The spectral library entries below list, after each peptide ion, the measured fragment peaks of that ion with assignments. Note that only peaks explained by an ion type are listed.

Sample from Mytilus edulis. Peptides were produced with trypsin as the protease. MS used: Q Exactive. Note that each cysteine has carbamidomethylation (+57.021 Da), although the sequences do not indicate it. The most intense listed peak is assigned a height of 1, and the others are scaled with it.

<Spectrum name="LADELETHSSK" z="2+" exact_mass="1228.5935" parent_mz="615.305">
<moz>86.097 102.055 110.071 129.102 130.086 147.112 157.133 185.128 300.154 316.112 321.174 458.235 559.279 688.321 801.401 912.428 930.449 1027.460 1045.473 1116.506</moz>
<intensity>1.000 0.131 0.203 0.347 0.103 0.199 0.317 0.151 0.139 0.113 0.062 0.107 0.213 0.280 0.157 0.048 0.049 0.048 0.255 0.134</intensity>
<ann>"imm(L/I)" "imm(E)" "imm(H)" "y1-18" "y1-17" "y1" "a2" "b2" "b3" "internal ADE" "y3" "y4" "y5" "y6" "y7" "y8-18" "y8" "y9-18" "y9" "y10"</ann>
</Spectrum>
Reliability: confident

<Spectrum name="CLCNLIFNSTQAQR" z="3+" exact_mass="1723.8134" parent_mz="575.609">
<moz>120.080 175.118 246.126 274.121 275.078 374.212 388.163 434.149 501.243 502.275 548.193 603.317 633.284 643.269 644.252 661.274 690.349 774.355 787.362 804.391 934.434 951.463</moz>
<intensity>0.812 0.286 0.366 0.215 0.181 0.230 0.297 0.197 0.127 0.341 0.360 0.409 0.108 0.236 0.289 0.590 0.470 0.114 0.190 0.690 0.427 1.000</intensity>
<ann>"imm(F)" "y1" "a2" "b2" "internal CN" "y3" "internal LCN" "b3" "internal LCNL" "y4" "b4" "y5" "a5" "b5-18" "b5-17" "b5" "y6" "b6" "y7-17" "y7" "y8-17" "y8"</ann>
</Spectrum>
Reliability: confident

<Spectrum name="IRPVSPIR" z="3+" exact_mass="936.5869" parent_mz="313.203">
<moz>70.065 72.081 86.097 112.087 158.092 169.133 175.118 183.149 193.131 197.128 211.143 253.165 270.192 271.179 277.177 288.202 367.243 368.230 385.255 403.749 412.759 438.318 466.313 472.286 535.335</moz>
<intensity>0.849 0.224 1.000 0.081 0.072 0.112 0.508 0.123 0.305 0.021 0.033 0.383 0.206 0.065 0.020 0.267 0.061 0.071 0.659 0.030 0.067 0.290 0.353 0.179 0.028</intensity>
<ann>"imm(P)" "imm(V)" "imm(L/I)" "imm(R-17)" "y1-17" "internal PV-28" "y1" "internal PI-28" "y3^2+" "internal PV" "internal PI" "b2-17" "b2" "y2-17" "b5^2+" "y2" "b3" "y3-17" "y3" "y7-18^2+" "y7^2+" "a4" "b4" "y4" "b5-18"</ann>
</Spectrum>
Reliability: confident

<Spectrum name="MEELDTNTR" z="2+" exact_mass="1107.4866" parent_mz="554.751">
<moz>84.045 86.097 88.040 102.055 104.053 158.092 175.119 215.139 216.098 225.123 231.097 233.095 241.081 243.133 259.093 261.090 276.165 390.132 390.208 491.257 606.283 719.367 830.399 848.409 959.441 977.454</moz>
<intensity>0.249 1.000 0.079 0.204 0.683 0.042 0.245 0.190 0.065 0.084 0.189 0.693 0.079 0.084 0.043 0.479 0.061 0.177 0.110 0.556 0.583 0.467 0.166 0.786 0.078 0.343</intensity>
<ann>"imm(E-18)" "imm(L/I)" "imm(D)" "imm(E)" "imm(M)" "y1-17" "y1" "internal EL-28" "internal TN" "internal EL-18" "internal EE-28" "a2" "internal EE-18" "internal EL" "internal EE" "b2" "y2" "b3" "y3" "y4" "y5" "y6" "y7-18" "y7" "y8-18" "y8"</ann>
</Spectrum>
Reliability: confident

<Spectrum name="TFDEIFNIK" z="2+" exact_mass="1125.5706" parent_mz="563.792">
<moz>84.045 84.081 86.097 102.055 120.081 129.102 130.086 147.113 200.139 217.080 221.128 228.133 245.076 249.123 260.196 261.160 262.117 263.102 357.212 358.160 364.148 374.239 375.200 504.281 505.227 521.306 634.393 763.427 878.458 1025.515</moz>
<intensity>0.074 0.087 0.291 0.042 0.513 0.096 0.078 0.141 0.032 0.018 1.000 0.019 0.134 0.081 0.063 0.016 0.079 0.046 0.038 0.140 0.047 0.107 0.057 0.015 0.050 0.163 0.101 0.063 0.280 0.037</intensity>
<ann>"imm(E-18)" "imm(K-17)" "imm(L/I)" "imm(E)" "imm(F)" "y1-18" "y1-17" "y1" "internal NI-28" "internal DE-28" "a2" "internal NI" "internal DE" "b2" "y2" "y4^2+" "internal FN" "internal FD" "y3-17" "internal DEI" "b3" "y3" "internal IFN" "y4-17" "internal FDEI" "y4" "y5" "y6" "y7" "y8"</ann>
</Spectrum>
Reliability: confident

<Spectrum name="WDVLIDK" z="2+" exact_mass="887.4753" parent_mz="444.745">
<moz>72.081 84.081 86.097 88.039 129.102 130.086 147.112 159.091 244.128 245.113 262.139 302.113 328.186 342.201 375.223 401.181 436.231 488.308 587.376 702.400</moz>
<intensity>0.115 0.218 1.000 0.031 0.248 0.131 0.238 0.673 0.039 0.031 0.339 0.071 0.200 0.045 0.167 0.019 0.085 0.128 0.098 0.178</intensity>
<ann>"imm(V)" "imm(K-17)" "imm(L/I)" "imm(D)" "y1-18" "y1-17" "y1" "imm(W)" "y2-18" "y2-17" "y2" "b2" "internal DVL" "internal LID" "y3" "b3" "p-17^2+" "y4" "y5" "y6"</ann>
</Spectrum>
Reliability: confident